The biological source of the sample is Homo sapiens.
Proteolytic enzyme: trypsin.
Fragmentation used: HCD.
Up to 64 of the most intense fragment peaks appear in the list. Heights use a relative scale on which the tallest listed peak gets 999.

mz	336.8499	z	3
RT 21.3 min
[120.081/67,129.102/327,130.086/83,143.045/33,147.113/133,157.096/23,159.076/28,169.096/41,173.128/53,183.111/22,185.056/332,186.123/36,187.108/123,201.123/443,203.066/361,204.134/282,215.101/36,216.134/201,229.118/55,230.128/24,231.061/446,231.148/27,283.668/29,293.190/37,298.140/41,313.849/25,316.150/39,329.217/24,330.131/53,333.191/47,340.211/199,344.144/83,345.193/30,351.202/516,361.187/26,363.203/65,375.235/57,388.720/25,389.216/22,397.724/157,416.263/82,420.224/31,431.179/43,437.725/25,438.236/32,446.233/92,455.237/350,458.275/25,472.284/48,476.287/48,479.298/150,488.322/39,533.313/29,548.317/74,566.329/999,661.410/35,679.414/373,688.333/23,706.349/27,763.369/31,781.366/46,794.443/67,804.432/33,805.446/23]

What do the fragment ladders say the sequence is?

Precursor neutral mass is 1007.528 Da (m/z 336.8499, charge state 3+).

y series, C-terminal end first, starting from the mass of water plus a proton (19.018):
y1 147.113: +128.095 = K
y2 204.134: +57.021 = G
y3 351.202: +147.068 = F
y4 479.298: +128.096 = K
y5 566.329: +87.031 = S
y6 679.414: +113.085 = L/I
y7 794.443: +115.029 = D
From the final y ion to the whole peptide (MH+): 214.09 = a gap (could be D + V, in either order)

b series | from N-terminus | start H+ (1.007):
b2 215.101: +214.094 = a gap (could be D + V, in either order)
b3 330.131: +115.030 = D

Result: <214.094>DLSKFGK, incomplete where a mass is shown. Any L could be I.

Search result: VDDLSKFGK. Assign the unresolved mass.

214.094 = VD (calculated 214.095)
Its calculated mass is 1007.529 Da, and the precursor gives 1007.528.

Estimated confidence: 99%
Explained peaks: 120.081 imm F | 129.102 y1-H2O | 130.086 y1-NH3 | 147.113 y1 | 173.128 internal LS-CO | 183.111 internal LS-H2O | 186.123 y2-H2O | 187.108 a2 | 201.123 internal LS | 203.066 internal DD-CO | 204.134 y2 | 215.101 b2 | 216.134 internal SK | 229.118 internal DL | 231.061 internal DD | 283.668 y5++ | 298.140 internal DLS-H2O | 316.150 internal DLS | 329.217 internal LSK | 330.131 b3 | 333.191 y3-H2O | 340.211 y6++ | 344.144 internal DDL | 345.193 internal SKF-H2O | 351.202 y3 | 363.203 internal SKF | 388.720 y7-H2O++ | 397.724 y7++ | 420.224 internal SKFG | 431.179 internal DDLS | 446.233 y8-H2O++ | 455.237 y8++ | 476.287 internal LSKF | 479.298 y4 | 548.317 y5-H2O | 566.329 y5 | 679.414 y6 | 794.443 y7